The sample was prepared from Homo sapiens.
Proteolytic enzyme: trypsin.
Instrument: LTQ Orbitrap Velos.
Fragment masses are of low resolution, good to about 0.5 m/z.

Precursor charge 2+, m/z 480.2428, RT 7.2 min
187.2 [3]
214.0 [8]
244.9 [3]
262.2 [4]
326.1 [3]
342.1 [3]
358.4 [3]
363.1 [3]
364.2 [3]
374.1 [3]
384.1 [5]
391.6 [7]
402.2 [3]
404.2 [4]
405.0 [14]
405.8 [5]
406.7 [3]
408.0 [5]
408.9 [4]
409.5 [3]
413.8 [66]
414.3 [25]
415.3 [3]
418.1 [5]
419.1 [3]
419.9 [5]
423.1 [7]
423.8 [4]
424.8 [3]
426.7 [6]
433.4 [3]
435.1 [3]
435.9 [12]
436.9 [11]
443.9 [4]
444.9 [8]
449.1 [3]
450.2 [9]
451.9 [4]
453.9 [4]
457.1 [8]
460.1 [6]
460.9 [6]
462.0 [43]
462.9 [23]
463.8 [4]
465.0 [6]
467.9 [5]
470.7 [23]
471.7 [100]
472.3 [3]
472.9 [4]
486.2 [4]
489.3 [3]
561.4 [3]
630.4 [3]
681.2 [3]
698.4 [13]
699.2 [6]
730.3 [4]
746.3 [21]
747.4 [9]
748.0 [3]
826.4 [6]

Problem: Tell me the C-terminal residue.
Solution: Aspartate, symbol D.

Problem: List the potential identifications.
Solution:
1) NVKENIQD (98%)

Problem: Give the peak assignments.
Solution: 214.0 is b2, 262.2 is y2, 342.1 is b3, 413.8 is b7 2+, 471.7 is prec-H2O 2+, 489.3 is y4, 698.4 is b6, 746.3 is y6, 747.4 is y6 isotope, 826.4 is b7